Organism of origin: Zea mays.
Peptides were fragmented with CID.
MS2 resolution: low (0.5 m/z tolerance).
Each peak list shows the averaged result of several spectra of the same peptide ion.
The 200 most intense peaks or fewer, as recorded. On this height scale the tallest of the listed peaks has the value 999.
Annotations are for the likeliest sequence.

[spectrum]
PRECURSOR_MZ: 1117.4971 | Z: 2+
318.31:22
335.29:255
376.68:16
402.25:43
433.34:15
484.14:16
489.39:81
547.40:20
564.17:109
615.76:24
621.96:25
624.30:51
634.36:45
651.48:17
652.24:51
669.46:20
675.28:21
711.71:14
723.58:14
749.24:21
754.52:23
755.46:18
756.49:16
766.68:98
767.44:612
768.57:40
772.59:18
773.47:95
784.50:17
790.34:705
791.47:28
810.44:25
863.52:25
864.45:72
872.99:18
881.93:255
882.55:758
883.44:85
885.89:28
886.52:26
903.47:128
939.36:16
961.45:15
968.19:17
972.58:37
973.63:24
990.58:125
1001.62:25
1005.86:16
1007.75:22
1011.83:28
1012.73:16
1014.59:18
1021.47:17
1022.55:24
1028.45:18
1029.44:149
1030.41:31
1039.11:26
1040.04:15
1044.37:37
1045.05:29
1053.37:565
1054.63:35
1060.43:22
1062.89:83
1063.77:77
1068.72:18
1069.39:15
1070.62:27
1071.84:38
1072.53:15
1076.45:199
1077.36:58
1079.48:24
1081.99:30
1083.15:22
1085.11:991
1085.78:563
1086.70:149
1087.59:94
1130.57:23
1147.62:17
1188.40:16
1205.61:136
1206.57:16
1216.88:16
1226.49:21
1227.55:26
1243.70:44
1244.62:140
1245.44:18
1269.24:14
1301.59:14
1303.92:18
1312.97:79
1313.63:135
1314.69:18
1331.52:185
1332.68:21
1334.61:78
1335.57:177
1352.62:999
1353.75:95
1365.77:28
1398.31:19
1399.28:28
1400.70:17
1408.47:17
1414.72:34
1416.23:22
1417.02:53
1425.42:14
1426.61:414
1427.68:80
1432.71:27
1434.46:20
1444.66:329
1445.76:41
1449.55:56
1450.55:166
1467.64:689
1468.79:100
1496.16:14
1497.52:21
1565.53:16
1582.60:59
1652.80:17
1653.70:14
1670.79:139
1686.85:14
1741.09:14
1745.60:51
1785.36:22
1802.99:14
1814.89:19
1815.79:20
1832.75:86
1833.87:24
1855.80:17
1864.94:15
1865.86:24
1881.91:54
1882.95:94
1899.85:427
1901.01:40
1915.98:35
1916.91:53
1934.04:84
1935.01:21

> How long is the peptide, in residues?
The peptide is 17 residues long.

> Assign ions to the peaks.
335.29 [y2 +C[Carbamidomethyl]R], 564.17 [y4 +ND], 790.34 [y6 +PE], 903.47 [y7 +L], 990.58 [y8 +S], 1205.61 [y10 +TN], 1352.62 [y11 +F], 1467.64 [y12 +D], 1582.60 [y13 +D], 1832.75 [y15 +SY], 402.25 [b2 +[TMT6plex]-AT], 489.39 [b3 +S], 652.24 [b4 +Y], 767.44 [b5 +D], 882.55 [b6 +D], 1029.44 [b7 +F], 1130.57 [b8 +T], 1244.62 [b9 +N], 1331.52 [b10 +S], 1444.66 [b11 +L], 1670.79 [b13 +PE], 1899.85 [b15 +ND], 675.28 [y5-H2O], 1334.61 [y11-H2O], 1335.57 [y11-NH3], 1449.55 [y12-H2O], 1450.55 [y12-NH3], 634.36 [b4-H2O], 864.45 [b6-H2O], 1226.49 [b9-H2O], 1227.55 [b9-NH3], 1313.63 [b10-H2O], 1426.61 [b11-H2O], 1881.91 [b15-H2O], 1882.95 [b15-NH3], 624.30 [a4], 1001.62 [a7], 768.57 [b5 isotope], 791.47 [y6 isotope], 883.44 [b6 isotope], 1030.41 [b7 isotope], 1206.57 [y10 isotope], 1245.44 [b9 isotope], 1332.68 [b10 isotope], 1353.75 [y11 isotope], 1445.76 [b11 isotope], 1468.79 [y12 isotope], 1833.87 [y15 isotope], 1901.01 [b15 isotope]

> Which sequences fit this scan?
[TMT6plex]-ATSYDDFTNSLPENDC[Carbamidomethyl]R (99%)

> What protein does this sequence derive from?
Actin-depolymerizing factor 3 (ADF3, Q41764), residues 50 to 66.

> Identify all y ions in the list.
y2, y4, y6, y7, y8, y10, y11, y12, y13 and y15.

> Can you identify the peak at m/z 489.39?
Ion b3 is the peak at m/z 489.39: the first 3 residues (ATS), charge 1+.

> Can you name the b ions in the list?
b2, b3, b4, b5, b6, b7, b8, b9, b10, b11, b13 and b15.